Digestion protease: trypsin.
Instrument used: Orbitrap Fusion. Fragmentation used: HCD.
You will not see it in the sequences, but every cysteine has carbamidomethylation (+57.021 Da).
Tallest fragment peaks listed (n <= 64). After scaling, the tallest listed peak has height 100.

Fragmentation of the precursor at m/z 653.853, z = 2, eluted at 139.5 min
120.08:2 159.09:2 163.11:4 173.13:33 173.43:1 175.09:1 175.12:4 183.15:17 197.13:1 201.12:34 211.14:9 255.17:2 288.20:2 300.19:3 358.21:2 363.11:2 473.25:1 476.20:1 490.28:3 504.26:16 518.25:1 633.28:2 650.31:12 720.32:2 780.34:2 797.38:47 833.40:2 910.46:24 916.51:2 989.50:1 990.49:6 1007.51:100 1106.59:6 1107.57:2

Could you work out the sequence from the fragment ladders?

The precursor has m/z 653.853 and charge 2+, which gives a neutral mass of 1305.691 Da.

Series: y; read from: C-terminus; start: water plus a proton (19.018):
y1 175.12: +156.10 = R
y2 288.20: +113.08 = L/I
y(n) 490.28: +202.08 = a mass that would fit A + M, or T + T
y(n) 650.31: +160.03 = C(+57.02)
y(n) 797.38: +147.07 = F
y(n) 910.46: +113.08 = L/I
y(n) 1007.51: +97.05 = P
y(n) 1106.59: +99.08 = V
End of the y ladder to MH+: 200.11 = a mass that would fit L/I + S, or T + V

b series, read from the N-terminus, starting from a proton (1.007):
b2 201.12: +200.11 = a mass that would fit L/I + S, or T + V
b3 300.19: +99.07 = V

Together the steps give <200.11>VPLFC<202.08>LR, with each open stretch written as its mass. Leu and Ile weigh the same, so both are written L.

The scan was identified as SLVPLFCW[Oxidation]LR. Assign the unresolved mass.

SL weighs 200.116, for the gap of 200.11.
W[Oxidation] weighs 202.074, for the gap of 202.08.
Total: 1305.690 Da calculated, 1305.691 Da from the precursor.

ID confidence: good, 90%
Assigned peaks:
- y1+, 175.12
- y2+, 288.20
- y3+, 490.28
- y4+, 650.31
- y5+, 797.38
- y6+, 910.46
- y7+, 1007.51
- y7++, 504.26
- y8+, 1106.59
- b2+, 201.12
- b3+, 300.19
- y3-NH3+, 473.25
- y4-NH3+, 633.28
- y5-NH3+, 780.34
- y7-NH3+, 990.49
- a2+, 173.13
- PL-CO internal, 183.15
- VP internal, 197.13
- PL internal, 211.14
- PLF internal, 358.21
- CW[Oxidation] internal, 363.11
- CW[Oxidation]L internal, 476.20
- PLFCW[Oxidation] internal, 720.32
- PLFCW[Oxidation]L internal, 833.40
- imm(F), 120.08
- imm(W), 159.09